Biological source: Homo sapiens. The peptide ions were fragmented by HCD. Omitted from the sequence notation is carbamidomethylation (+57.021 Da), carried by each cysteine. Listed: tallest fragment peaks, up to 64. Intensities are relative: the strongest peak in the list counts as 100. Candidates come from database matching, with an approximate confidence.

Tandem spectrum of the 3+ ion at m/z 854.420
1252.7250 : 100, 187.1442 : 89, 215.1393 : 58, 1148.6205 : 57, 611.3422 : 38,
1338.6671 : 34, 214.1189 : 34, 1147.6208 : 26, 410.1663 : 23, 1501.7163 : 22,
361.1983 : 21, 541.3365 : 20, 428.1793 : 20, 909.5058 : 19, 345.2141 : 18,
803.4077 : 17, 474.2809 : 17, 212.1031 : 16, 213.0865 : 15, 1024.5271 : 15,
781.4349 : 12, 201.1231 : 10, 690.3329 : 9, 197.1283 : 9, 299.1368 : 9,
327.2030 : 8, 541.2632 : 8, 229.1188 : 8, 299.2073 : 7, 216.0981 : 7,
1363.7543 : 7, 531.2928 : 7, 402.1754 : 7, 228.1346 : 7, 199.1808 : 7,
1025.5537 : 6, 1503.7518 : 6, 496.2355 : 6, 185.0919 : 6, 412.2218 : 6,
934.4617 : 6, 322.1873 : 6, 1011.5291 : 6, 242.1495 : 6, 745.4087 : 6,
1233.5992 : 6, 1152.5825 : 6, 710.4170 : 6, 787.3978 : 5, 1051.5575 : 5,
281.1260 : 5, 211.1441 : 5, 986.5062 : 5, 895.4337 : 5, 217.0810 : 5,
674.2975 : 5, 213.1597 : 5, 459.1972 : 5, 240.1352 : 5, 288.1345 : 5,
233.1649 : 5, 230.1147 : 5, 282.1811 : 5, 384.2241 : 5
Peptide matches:
1. TLVGTWNTWYGEQDQAVHLWR via the M+1 peak (confidence 90%)
PTMs: none
Calculated monoisotopic mass: 2559.2295 Da
Protein match: Protein NipSnap homolog 2 (NIPSNAP2, O75323)
Position in protein: 109-129
Organism: Homo sapiens
Measured neutral mass: 2560.238 Da (M+1 peak)
Stretches of unproven order: T1-L2, V3-W9, G11-E12, W20-R21
Marked peaks:
1252.7250 : 100 <unassigned>, 187.1442 : 89 <a2+>, 215.1393 : 58 <b2+>, 1148.6205 : 57 <unassigned>, 611.3422 : 38 <y4+>,
1338.6671 : 34 <y11+>, 214.1189 : 34 <unassigned>, 1147.6208 : 26 <unassigned>, 410.1663 : 23 <unassigned>, 1501.7163 : 22 <y12+>,
361.1983 : 21 <y2+>, 541.3365 : 20 <unassigned>, 428.1793 : 20 <unassigned>, 909.5058 : 19 <y7+>, 345.2141 : 18 <unassigned>,
803.4077 : 17 <unassigned>, 474.2809 : 17 <y3+>, 212.1031 : 16 <unassigned>, 213.0865 : 15 <unassigned>, 1024.5271 : 15 <y8+>,
781.4349 : 12 <y6+>, 201.1231 : 10 <unassigned>, 690.3329 : 9 <unassigned>, 197.1283 : 9 <b2-H2O+>, 299.1368 : 9 <unassigned>,
327.2030 : 8 <unassigned>, 541.2632 : 8 <unassigned>, 229.1188 : 8 <unassigned>, 299.2073 : 7 <unassigned>, 216.0981 : 7 <unassigned>,
1363.7543 : 7 <unassigned>, 531.2928 : 7 <unassigned>, 402.1754 : 7 <int. TWN>, 228.1346 : 7 <unassigned>, 199.1808 : 7 <unassigned>,
1025.5537 : 6 <unassigned>, 1503.7518 : 6 <unassigned>, 496.2355 : 6 <unassigned>, 185.0919 : 6 <unassigned>, 412.2218 : 6 <unassigned>,
934.4617 : 6 <unassigned>, 322.1873 : 6 <unassigned>, 1011.5291 : 6 <unassigned>, 242.1495 : 6 <unassigned>, 745.4087 : 6 <unassigned>,
1233.5992 : 6 <unassigned>, 1152.5825 : 6 <y9+>, 710.4170 : 6 <y5+>, 787.3978 : 5 <unassigned>, 1051.5575 : 5 <unassigned>,
281.1260 : 5 <unassigned>, 211.1441 : 5 <unassigned>, 986.5062 : 5 <unassigned>, 895.4337 : 5 <unassigned>, 217.0810 : 5 <unassigned>,
674.2975 : 5 <unassigned>, 213.1597 : 5 <unassigned>, 459.1972 : 5 <int. GTWN>, 240.1352 : 5 <unassigned>, 288.1345 : 5 <unassigned>,
233.1649 : 5 <unassigned>, 230.1147 : 5 <unassigned>, 282.1811 : 5 <unassigned>, 384.2241 : 5 <unassigned>